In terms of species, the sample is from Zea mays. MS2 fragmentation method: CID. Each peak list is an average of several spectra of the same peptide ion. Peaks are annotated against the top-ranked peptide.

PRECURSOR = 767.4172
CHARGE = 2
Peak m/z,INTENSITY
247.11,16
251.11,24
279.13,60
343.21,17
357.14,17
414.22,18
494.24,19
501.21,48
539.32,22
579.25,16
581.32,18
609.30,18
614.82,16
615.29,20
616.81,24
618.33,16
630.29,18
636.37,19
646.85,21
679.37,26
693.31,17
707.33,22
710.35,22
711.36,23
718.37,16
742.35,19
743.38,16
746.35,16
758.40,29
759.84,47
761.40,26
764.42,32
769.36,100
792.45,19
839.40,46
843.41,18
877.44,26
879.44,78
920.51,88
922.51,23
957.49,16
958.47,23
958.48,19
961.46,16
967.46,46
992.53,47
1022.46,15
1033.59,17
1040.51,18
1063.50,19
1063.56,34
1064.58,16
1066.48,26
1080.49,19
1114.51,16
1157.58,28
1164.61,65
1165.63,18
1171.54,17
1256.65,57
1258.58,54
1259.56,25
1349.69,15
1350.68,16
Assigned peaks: [(636.37, "y6"), (764.42, "y7 +Q"), (879.44, "y8 +D"), (992.53, "y9 +L"), (1063.56, "y10 +A"), (1164.61, "y11 +T"), (618.33, "y12++ +A"), (646.85, "y13++ +G"), (1349.69, "y14 +G"), (758.40, "prec-H2O++"), (1064.58, "y10 M+1"), (1165.63, "y11 M+1"), (1350.68, "y14 M+1")]
Candidates:
#1 ALGGATALDQAFLASK [99%]
Modifications: none
Calculated monoisotopic mass: 1532.8199 Da
Share of listed intensity explained: 23%
Bonds covered: 9 of 15